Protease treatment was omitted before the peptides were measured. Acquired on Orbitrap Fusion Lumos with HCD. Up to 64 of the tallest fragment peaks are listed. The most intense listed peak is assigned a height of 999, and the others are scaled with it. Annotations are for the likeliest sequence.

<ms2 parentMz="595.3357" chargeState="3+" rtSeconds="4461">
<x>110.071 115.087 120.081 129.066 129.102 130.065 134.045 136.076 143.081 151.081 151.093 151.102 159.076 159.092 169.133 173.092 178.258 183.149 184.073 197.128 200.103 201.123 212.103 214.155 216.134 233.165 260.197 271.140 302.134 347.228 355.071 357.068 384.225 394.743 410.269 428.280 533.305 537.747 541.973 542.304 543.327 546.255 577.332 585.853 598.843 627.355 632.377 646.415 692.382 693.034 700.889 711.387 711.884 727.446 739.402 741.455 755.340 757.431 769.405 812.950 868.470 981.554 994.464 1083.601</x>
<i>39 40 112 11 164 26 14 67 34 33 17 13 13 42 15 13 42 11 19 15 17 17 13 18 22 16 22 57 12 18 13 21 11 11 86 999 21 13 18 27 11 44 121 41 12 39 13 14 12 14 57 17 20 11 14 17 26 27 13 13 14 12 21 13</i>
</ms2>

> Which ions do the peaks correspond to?
imm(H) = 110.071 | a(2)+ = 115.087 | imm(F) = 120.081 | b(2)+ = 143.081 | imm(W) = 159.092 | y(2)+ = 260.197 | b(3)+ = 271.140 | y(3)+ = 347.228 | b(4)+ = 384.225 | y(4)+ = 533.305 | y(9)++ = 542.304 | y(10)++ = 598.843 | y(11)++ = 627.355 | y(5)+ = 632.377 | y(12)-NH3++ = 692.382 | y(12)++ = 700.889 | y(6)-H2O+ = 727.446 | y(13)++ = 757.431 | y(14)-NH3++ = 812.950 | y(9)+ = 1083.601

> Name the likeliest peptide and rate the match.
AAQIFGLSNHLVWSKL
Match confidence: very strong